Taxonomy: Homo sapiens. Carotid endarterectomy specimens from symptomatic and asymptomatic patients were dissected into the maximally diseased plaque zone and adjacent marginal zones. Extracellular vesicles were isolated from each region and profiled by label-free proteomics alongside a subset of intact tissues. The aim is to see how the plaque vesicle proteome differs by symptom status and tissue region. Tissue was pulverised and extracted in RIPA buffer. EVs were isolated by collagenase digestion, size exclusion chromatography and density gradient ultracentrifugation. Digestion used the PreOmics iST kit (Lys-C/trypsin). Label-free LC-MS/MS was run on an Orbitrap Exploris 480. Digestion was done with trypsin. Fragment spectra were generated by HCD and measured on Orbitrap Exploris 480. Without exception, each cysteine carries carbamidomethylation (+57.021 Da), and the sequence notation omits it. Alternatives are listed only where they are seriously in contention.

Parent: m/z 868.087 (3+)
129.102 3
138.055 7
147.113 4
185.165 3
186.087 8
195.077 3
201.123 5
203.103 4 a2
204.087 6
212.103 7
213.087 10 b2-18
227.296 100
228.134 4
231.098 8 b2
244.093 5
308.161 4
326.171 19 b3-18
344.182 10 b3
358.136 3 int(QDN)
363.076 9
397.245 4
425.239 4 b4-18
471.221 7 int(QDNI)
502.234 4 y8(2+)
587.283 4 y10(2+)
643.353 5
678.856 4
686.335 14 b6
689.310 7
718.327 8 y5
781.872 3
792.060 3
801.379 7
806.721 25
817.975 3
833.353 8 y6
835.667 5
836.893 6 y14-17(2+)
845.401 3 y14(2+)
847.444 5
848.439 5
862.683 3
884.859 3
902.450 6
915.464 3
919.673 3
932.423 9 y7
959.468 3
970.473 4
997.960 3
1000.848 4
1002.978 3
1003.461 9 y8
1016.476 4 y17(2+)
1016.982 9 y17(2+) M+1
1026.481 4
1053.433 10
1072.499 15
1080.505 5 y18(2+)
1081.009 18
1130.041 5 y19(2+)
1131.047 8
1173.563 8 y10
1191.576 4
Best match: ETLVQDNIQW[Trp->Kynurenin]PTGLAVDYHNER (more likely than not, 80%)
Precursor neutral mass: 2601.239 Da